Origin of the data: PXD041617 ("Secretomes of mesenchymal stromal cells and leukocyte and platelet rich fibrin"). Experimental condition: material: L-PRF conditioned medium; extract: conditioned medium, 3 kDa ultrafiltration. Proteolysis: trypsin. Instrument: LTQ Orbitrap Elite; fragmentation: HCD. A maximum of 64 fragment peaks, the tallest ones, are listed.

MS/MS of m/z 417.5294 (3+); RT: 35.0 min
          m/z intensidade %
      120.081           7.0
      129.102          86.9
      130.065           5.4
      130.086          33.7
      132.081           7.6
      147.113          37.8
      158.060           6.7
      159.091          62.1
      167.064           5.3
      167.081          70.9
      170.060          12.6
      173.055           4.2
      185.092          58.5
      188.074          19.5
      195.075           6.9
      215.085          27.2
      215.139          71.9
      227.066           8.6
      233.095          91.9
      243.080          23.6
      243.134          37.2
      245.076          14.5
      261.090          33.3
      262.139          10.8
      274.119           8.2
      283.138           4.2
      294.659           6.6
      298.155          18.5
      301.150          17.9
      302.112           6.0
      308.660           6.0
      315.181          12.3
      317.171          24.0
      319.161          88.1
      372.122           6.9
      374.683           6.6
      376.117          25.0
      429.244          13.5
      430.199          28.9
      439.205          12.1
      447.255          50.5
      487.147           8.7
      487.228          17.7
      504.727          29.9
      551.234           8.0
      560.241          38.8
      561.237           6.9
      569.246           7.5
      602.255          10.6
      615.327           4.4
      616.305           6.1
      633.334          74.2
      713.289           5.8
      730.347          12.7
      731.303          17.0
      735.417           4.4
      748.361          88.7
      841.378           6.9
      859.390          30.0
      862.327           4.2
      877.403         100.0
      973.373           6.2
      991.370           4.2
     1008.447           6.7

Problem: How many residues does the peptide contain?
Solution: Residues: 10.

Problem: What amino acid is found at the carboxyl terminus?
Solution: Lysine (K).

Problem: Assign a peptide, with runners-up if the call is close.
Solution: IEMEDWKGDK - very high

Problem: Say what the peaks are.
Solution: 147.113 (y1), 262.139 (y2), 319.161 (y3), 447.255 (y4), 633.334 (y5), 317.171 (y5^2), 748.361 (y6), 374.683 (y6^2), 877.403 (y7), 439.205 (y7^2), 1008.447 (y8), 504.727 (y8^2), 569.246 (y9^2), 243.134 (b2), 129.102 (y1-18), 130.086 (y1-17), 301.150 (y3-18), 429.244 (y4-18), 615.327 (y5-18), 616.305 (y5-17), 308.660 (y5-17^2), 730.347 (y6-18), 859.390 (y7-18), 430.199 (y7-18^2), 560.241 (y9-18^2), 215.139 (a2), 173.055 (int. GD), 227.066 (int. ED-18), 233.095 (int. EM-28), 243.080 (int. EM-18), 245.076 (int. ED), 261.090 (int. EM), 274.119 (int. DW-28), 302.112 (int. DW), 315.181 (int. WK), 376.117 (int. MED), 487.228 (int. DWKG), 159.091 (imm(W))

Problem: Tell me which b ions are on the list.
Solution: b2.

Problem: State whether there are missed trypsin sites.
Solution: 1, on the C-terminal side of K7.